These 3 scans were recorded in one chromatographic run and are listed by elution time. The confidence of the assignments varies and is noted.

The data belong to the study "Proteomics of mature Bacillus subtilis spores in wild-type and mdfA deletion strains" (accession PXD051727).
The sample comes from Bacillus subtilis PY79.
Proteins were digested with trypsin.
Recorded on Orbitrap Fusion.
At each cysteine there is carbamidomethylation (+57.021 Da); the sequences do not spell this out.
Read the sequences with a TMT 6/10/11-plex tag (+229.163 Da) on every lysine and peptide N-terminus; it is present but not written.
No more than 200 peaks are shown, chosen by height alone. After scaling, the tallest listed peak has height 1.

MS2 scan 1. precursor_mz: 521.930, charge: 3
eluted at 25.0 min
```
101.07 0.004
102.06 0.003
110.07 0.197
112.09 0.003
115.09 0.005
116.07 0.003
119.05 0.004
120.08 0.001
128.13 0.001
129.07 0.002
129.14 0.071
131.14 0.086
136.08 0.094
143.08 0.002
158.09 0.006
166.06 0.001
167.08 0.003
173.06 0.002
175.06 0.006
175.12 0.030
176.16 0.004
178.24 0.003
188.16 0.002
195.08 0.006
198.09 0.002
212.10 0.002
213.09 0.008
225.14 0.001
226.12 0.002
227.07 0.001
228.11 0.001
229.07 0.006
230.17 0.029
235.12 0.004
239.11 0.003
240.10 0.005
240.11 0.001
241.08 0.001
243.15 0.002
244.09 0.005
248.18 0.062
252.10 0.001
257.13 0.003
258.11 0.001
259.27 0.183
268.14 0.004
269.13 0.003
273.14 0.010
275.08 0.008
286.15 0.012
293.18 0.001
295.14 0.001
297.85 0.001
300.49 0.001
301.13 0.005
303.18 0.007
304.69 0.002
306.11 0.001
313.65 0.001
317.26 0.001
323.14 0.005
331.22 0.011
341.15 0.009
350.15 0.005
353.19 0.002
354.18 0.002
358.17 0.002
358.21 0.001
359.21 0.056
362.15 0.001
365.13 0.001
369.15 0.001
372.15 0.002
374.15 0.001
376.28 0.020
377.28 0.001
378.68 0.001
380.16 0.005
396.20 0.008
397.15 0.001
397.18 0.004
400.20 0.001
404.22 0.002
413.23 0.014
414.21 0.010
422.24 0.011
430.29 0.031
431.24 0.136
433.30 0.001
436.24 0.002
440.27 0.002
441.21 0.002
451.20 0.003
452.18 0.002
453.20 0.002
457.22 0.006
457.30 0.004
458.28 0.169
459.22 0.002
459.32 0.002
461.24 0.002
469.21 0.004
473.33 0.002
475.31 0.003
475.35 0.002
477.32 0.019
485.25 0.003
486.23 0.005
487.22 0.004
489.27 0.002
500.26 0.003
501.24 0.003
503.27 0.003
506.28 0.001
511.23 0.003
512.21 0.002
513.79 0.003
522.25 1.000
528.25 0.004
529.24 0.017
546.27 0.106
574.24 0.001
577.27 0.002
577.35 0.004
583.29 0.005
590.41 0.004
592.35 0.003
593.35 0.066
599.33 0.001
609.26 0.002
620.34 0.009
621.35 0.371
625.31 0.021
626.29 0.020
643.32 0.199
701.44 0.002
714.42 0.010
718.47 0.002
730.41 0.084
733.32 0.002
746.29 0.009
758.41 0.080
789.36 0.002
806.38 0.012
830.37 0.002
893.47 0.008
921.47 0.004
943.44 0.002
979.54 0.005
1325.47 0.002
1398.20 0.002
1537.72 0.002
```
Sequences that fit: {"EVYHYPN[+0.9840]QQR": 0.99}
Intensity explained: 55% | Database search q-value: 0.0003 | Source protein: Laccase (cotA, P07788) | Species: Bacillus subtilis
Fragment matches: 175.12 = y1 +R, 303.18 = y2 +Q, 431.24 = y3 +Q, 546.27 = y4 +N[+0.9840], 643.32 = y5 +P, 806.38 = y6 +Y, 943.44 = y7 +H, 359.21 = b1 +E, 458.28 = b2 +V, 621.35 = b3 +Y, 758.41 = b4 +H, 921.47 = b5 +Y, 461.24 = b5++, 158.09 = y1-NH3, 286.15 = y2-NH3, 413.23 = y3-H2O, 414.21 = y3-NH3, 528.25 = y4-H2O, 529.24 = y4-NH3, 626.29 = y5-NH3, 313.65 = y5-NH3++, 440.27 = b2-H2O, 331.22 = a1, 430.29 = a2, 593.35 = a3, 730.41 = a4, 893.47 = a5, 213.09 = internal PN[+0.9840], 244.09 = internal N[+0.9840]Q, 257.13 = internal QQ, 273.14 = internal YH-CO, 301.13 = internal YH, 341.15 = internal PN[+0.9840]Q, 372.15 = internal N[+0.9840]QQ, 400.20 = internal VYH, 469.21 = internal PN[+0.9840]QQ, 101.07 = imm. Q, 102.06 = imm. E, 110.07 = imm. H, 112.09 = imm. R-NH3, 136.08 = imm. Y, 230.17 = cleaved tag, 128.13 = reporter, 129.14 = reporter, 131.14 = reporter

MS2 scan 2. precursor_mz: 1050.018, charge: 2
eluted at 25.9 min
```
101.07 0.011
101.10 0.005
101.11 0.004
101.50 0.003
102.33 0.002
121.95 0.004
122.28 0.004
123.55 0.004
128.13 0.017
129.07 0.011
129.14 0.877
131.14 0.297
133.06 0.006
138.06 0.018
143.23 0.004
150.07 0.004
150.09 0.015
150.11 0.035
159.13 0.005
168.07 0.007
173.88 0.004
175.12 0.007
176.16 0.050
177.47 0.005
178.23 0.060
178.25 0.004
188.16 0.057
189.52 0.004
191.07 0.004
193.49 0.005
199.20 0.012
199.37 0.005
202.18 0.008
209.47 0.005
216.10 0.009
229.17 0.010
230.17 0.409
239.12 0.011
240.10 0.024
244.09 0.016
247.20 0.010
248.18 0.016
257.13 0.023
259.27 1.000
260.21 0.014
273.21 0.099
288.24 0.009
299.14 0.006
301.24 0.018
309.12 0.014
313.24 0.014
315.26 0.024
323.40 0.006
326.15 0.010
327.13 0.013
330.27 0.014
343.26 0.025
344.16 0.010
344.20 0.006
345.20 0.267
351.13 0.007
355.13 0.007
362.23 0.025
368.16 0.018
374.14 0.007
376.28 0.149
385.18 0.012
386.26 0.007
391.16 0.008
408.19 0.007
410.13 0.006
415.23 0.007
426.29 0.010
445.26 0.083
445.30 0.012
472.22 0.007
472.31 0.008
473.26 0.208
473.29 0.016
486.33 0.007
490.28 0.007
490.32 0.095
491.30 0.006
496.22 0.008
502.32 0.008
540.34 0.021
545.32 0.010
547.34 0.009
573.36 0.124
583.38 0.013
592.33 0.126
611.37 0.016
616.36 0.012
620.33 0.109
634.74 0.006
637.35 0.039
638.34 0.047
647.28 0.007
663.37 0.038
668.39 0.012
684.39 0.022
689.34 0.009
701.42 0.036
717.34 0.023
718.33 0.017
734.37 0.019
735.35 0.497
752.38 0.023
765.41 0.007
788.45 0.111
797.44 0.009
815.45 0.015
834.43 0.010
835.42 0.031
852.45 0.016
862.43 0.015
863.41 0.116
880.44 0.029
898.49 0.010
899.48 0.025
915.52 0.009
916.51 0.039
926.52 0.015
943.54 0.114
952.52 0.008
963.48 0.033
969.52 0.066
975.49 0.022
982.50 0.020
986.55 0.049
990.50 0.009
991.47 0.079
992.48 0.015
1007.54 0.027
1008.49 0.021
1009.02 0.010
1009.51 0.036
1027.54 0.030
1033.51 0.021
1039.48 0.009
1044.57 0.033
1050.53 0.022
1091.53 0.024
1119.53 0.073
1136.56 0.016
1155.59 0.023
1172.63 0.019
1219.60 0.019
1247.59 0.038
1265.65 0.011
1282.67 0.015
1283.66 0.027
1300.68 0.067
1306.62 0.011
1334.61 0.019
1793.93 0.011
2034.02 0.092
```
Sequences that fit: {"DQFN[+0.9840]QQQQSQM[+15.9949]NK": 0.98}
Intensity explained: 59% | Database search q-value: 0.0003 | Source protein: Spore coat protein F-like protein YhcQ (yhcQ, P54601) | Species: Bacillus subtilis
Fragment matches: 376.28 = y1 +K, 490.32 = y2 +N, 637.35 = y3 +M[+15.9949], 765.41 = y4 +Q, 852.45 = y5 +S, 345.20 = b1 +D, 473.26 = b2 +Q, 620.33 = b3 +F, 735.35 = b4 +N[+0.9840], 863.41 = b5 +Q, 991.47 = b6 +Q, 1119.53 = b7 +Q, 1247.59 = b8 +Q, 1334.61 = b9 +S, 472.31 = y2-H2O, 473.29 = y2-NH3, 573.36 = y3-CH4SO, 701.42 = y4-CH4SO, 788.45 = y5-CH4SO, 835.42 = y5-NH3, 916.51 = y6-CH4SO, 963.48 = y6-NH3, 1044.57 = y7-CH4SO, 1091.53 = y7-NH3, 1172.63 = y8-CH4SO, 1219.60 = y8-NH3, 1300.68 = y9-CH4SO, 717.34 = b4-H2O, 718.33 = b4-NH3, 445.26 = a2, 592.33 = a3, 1306.62 = a9, 326.15 = internal QQS-H2O, 344.16 = internal QQS, 385.18 = internal QQQ, 391.16 = internal QFN[+0.9840], 472.22 = internal QQQS, 101.07 = imm. Q, 230.17 = cleaved tag, 128.13 = reporter, 129.14 = reporter, 131.14 = reporter

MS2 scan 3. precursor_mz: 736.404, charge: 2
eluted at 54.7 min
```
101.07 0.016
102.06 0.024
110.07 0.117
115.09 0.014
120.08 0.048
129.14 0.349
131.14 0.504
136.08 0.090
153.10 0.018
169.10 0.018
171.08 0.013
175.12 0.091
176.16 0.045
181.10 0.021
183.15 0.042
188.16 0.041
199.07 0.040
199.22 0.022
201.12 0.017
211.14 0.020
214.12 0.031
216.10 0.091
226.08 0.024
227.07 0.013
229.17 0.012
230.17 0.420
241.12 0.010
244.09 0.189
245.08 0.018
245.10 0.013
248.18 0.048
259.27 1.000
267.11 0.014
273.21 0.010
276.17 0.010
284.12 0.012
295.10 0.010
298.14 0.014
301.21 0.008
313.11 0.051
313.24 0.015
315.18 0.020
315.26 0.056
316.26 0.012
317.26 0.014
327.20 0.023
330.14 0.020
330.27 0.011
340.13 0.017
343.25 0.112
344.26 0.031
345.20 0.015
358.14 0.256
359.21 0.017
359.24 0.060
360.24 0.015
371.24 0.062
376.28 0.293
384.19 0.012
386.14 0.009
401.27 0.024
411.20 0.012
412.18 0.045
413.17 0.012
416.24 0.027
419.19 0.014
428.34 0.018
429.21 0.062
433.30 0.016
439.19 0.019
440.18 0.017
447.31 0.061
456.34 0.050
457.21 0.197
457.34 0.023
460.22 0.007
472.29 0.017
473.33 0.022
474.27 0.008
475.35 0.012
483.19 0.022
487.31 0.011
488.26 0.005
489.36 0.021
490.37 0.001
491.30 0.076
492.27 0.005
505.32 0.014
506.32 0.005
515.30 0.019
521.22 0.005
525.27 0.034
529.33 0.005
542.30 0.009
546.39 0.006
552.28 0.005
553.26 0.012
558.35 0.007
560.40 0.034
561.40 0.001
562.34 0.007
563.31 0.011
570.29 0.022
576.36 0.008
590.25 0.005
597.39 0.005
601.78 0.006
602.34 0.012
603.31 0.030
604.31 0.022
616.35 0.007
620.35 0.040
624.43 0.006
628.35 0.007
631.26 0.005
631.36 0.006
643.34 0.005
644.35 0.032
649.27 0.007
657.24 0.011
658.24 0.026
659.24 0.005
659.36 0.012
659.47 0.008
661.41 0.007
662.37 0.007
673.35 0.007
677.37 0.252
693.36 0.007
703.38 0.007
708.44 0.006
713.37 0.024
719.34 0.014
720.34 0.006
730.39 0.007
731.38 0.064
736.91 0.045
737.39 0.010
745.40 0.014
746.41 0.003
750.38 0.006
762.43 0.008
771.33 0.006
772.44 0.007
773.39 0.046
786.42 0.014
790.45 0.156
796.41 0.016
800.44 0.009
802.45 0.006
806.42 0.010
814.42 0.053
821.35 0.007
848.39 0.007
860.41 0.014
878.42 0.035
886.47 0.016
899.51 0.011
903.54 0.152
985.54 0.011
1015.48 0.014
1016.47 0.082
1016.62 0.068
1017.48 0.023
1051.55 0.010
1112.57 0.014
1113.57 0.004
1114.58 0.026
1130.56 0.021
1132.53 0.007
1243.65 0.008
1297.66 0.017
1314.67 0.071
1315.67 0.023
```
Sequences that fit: {"LIPAEDEDIAR with an M+1 precursor": 0.30, "something else": 0.70}
Fragment matches: 175.12 = y1 +R, 359.24 = y3 +IA, 474.27 = y4 +D, 603.31 = y5 +E, 1015.48 = y9, 343.25 = b1 +L, 456.34 = b2 +I, 624.43 = b4 +PA, 1112.57 = b8, 315.26 = a1, 428.34 = a2, 102.06 = imm. E, 230.17 = cleaved tag, 129.14 = reporter, 131.14 = reporter, 316.26 = a1 13C, 344.26 = b1 13C, 360.24 = y3 13C, 457.34 = b2 13C, 604.31 = y5 13C, 1016.47 = y9 13C, 1017.48 = y9 13C2, 1113.57 = b8 13C